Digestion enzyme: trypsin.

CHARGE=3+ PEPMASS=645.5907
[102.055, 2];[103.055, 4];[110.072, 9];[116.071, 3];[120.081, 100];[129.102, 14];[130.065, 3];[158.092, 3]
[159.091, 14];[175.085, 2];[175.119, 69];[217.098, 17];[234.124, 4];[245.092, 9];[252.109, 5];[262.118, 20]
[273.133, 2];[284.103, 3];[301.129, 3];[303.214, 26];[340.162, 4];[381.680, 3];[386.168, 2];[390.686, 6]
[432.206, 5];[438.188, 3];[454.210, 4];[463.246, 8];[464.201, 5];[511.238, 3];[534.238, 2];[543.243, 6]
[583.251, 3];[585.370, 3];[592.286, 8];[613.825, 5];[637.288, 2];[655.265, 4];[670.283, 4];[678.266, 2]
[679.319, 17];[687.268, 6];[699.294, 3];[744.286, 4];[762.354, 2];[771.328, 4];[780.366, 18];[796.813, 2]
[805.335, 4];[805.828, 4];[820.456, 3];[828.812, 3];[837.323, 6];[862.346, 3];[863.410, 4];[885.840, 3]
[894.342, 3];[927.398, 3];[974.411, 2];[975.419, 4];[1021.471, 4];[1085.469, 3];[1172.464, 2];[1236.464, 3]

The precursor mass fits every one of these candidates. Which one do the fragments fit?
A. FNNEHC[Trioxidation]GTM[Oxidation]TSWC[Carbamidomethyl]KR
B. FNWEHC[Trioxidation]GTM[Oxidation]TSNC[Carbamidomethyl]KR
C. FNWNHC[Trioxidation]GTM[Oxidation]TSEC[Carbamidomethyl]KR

C (FNWNHC[Trioxidation]GTM[Oxidation]TSEC[Carbamidomethyl]KR). How many b and y ions does each candidate match? 8 for A, 7 for B and 19 for C.

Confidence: high
Peaks accounted for: 175.119 is y1; 303.214 is y2; 463.246 is y3; 592.286 is y4; 679.319 is y5; 340.162 is y5^2+; 780.366 is y6; 390.686 is y6^2+; 927.398 is y7; 464.201 is y7^2+; 1085.469 is y9; 543.243 is y9^2+; 1236.464 is y10; 687.268 is y11^2+; 744.286 is y12^2+; 837.323 is y13^2+; 894.342 is y14^2+; 262.118 is b2; 699.294 is b5; 158.092 is y1-NH3; 762.354 is y6-H2O; 381.680 is y6-H2O^2+; 432.206 is y7-CH4SO^2+; 1021.471 is y9-CH4SO; 511.238 is y9-CH4SO^2+; 534.238 is y9-H2O^2+; 1172.464 is y10-CH4SO; 655.265 is y11-CH4SO^2+; 678.266 is y11-H2O^2+; 828.812 is y13-NH3^2+; 862.346 is y14-CH4SO^2+; 885.840 is y14-NH3^2+; 245.092 is b2-NH3; 234.124 is a2; 252.109 is int. NH; 273.133 is int. NW-CO; 301.129 is int. NW; 438.188 is int. WNH; 102.055 is imm(E); 110.072 is imm(H); 120.081 is imm(F); 159.091 is imm(W)